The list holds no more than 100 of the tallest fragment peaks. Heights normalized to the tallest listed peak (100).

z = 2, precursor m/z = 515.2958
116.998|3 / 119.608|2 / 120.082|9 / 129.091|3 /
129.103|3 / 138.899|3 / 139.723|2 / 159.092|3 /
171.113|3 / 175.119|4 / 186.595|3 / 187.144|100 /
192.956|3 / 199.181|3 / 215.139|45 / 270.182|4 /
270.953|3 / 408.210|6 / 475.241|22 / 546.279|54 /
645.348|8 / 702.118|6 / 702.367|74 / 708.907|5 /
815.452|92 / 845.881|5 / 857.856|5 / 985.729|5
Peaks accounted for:
* 175.119 = y1
* 475.241 = y4
* 546.279 = y5
* 645.348 = y6
* 702.367 = y7
* 815.452 = y8
* 215.139 = b2
* 187.144 = a2
* 171.113 = internal LG
* 270.182 = internal LGV
* 159.092 = imm. W
Match: TLLGVAGGWR (0.99)
Modifications: none | Chemical formula: C47H76N14O12 | Intensity explained: 85% | Cleavages seen: 6 of 9 | From protein: Large ribosomal subunit protein mL46 (MRPL46, Q9H2W6) | Organism: Homo sapiens | Precursor neutral mass: 1028.577 Da

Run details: This sample is of Homo sapiens origin. Proteolysis was carried out with trypsin. Fragmentation by HCD.